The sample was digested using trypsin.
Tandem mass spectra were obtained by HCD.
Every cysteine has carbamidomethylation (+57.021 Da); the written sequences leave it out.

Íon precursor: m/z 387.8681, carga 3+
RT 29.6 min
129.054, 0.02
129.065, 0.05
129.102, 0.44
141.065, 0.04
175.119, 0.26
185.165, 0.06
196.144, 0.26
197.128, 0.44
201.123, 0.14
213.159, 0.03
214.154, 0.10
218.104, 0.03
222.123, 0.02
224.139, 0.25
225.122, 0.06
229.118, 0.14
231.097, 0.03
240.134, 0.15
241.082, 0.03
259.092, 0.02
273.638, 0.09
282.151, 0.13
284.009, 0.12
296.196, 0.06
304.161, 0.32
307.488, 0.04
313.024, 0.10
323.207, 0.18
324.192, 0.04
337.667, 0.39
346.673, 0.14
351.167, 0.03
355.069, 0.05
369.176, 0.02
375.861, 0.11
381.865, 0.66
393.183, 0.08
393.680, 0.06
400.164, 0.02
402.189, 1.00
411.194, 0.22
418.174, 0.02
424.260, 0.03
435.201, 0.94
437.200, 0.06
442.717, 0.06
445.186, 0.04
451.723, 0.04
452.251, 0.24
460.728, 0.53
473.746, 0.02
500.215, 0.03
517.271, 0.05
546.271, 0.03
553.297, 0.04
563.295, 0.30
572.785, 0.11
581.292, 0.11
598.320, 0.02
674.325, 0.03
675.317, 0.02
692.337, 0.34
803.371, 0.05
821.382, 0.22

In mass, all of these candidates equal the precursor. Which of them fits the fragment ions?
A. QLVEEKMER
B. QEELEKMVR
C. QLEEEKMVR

A - QLVEEKMER. Totals of matched b and y ions: 12 for A, 2 for B and 3 for C.

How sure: 0.99
Assignments: y1 (175.119), internal LV-CO (185.165), internal VE-CO (201.123), internal LV (213.159), a2 (214.154), y3++ (218.104), b2-H2O (224.139), b2-NH3 (225.122), internal VE (229.118), internal EE-CO (231.097), internal EE-H2O (241.082), internal EE (259.092), y4-NH3++ (273.638), y4++ (282.151), y2 (304.161), y7+++ (307.488), b3-H2O (323.207), b3-NH3 (324.192), y5-H2O++ (337.667), y5++ (346.673), parent-H2O+++ (381.865), y6-H2O++ (402.189), y6++ (411.194), y3-NH3 (418.174), y3 (435.201), y7-H2O++ (451.723), b4-H2O (452.251), y7++ (460.728), y8++ (517.271), y4-NH3 (546.271), y4 (563.295), b5-H2O (581.292), y5-H2O (674.325), y5-NH3 (675.317), y5 (692.337), y6-H2O (803.371), y6 (821.382)